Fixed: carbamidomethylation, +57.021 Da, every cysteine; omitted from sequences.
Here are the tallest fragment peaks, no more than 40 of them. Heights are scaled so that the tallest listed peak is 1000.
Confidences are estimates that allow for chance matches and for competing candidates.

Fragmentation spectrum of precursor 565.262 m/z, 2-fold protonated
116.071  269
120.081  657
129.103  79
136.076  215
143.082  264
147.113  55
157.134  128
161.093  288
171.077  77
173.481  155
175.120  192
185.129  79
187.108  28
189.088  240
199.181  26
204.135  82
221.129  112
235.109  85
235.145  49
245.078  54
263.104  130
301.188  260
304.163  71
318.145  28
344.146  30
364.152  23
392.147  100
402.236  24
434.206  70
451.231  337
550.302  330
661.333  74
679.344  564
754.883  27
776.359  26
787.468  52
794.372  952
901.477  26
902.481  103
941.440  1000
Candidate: STFDEVFER
Assignment confidence: confident, 99%
Modifications: none
Elemental formula: C50H72N12O18
Intensity explained: 72%
Backbone bonds with an ion: 7 of 8
Protein: DNA-binding protein, putative (DVU_0682, Q72E96)
Taxon: Nitratidesulfovibrio vulgaris
Peak identities:
941.440 → y7
794.372 → y6
120.081 → immonium F
679.344 → y5
451.231 → y3
550.302 → y4
161.093 → a2
189.088 → b2
175.120 → y1
263.104 → int(FD)
392.147 → int(FDE)
235.109 → int(FD-CO)
171.077 → b2-H2O
661.333 → y5-H2O
304.163 → y2
434.206 → y3-NH3
245.078 → int(DE)
344.146 → int(DEV)
318.145 → b3-H2O
776.359 → y6-H2O
364.152 → int(TFD)

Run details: Derived from Nitratidesulfovibrio vulgaris str. Hildenborough. Recorded for this sample: strain: Hildenborough DSM 644; material: whole cell pellet; treatment: no sulfamethoxazole; dose: 0 µM; medium: hydrogen, acetate, sulfate; time: day 31, late stationary phase; extract: tryptic digest of crude extract. Digested with trypsin. Fragmentation was carried out by HCD, with Orbitrap Fusion as the instrument.